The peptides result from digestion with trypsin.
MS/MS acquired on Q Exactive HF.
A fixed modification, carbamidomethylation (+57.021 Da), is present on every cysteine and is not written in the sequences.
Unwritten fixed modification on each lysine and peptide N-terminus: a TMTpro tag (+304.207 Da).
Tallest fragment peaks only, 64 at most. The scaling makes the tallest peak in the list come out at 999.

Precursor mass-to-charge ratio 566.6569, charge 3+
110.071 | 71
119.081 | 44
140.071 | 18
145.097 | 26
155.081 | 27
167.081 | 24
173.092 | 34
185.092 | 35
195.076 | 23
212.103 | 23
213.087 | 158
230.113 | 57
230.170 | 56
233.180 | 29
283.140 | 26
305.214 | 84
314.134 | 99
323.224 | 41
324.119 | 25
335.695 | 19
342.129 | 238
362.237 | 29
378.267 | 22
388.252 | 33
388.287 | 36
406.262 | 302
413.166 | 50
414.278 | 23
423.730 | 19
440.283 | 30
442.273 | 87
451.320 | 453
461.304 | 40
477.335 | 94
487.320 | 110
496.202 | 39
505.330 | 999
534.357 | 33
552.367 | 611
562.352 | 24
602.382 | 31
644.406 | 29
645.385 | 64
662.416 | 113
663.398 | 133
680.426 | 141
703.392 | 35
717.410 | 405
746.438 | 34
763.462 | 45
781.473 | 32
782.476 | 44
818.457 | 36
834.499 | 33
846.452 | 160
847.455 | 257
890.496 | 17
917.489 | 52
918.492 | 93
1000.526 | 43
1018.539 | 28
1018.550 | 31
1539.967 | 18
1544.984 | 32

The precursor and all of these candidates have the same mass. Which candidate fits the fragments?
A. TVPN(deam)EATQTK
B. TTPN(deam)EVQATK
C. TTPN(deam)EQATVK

Option A, TVPN(deam)EATQTK.

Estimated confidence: 99%
Interpreted peaks: b2+ (505.33), y2+ (552.37), y1+ (451.32), b4+ (717.41), b1+ (406.26), internal-PN(deam)E (342.13), b5+ (846.45), internal-PN(deam) (213.09), y3+ (680.43), y3-NH3+ (663.40), y3-H2O+ (662.42), b2-H2O+ (487.32), a2+ (477.34), tag ion (305.21), internal-TQ (230.11), b6+ (917.49), internal-PN(deam)EA (413.17), y4-H2O+ (763.46), b7-H2O+ (1000.53), a5+ (818.46), internal-PN(deam)-CO (185.09), internal-AT (173.09), y5-H2O+ (834.50), y2-H2O+ (534.36), y4+ (781.47), b3+ (602.38), b7+ (1018.54), internal-AT-H2O (155.08), internal-AT-CO (145.10), internal-PN(deam)E-H2O (324.12), internal-TQ-H2O (212.10), a1+ (378.27)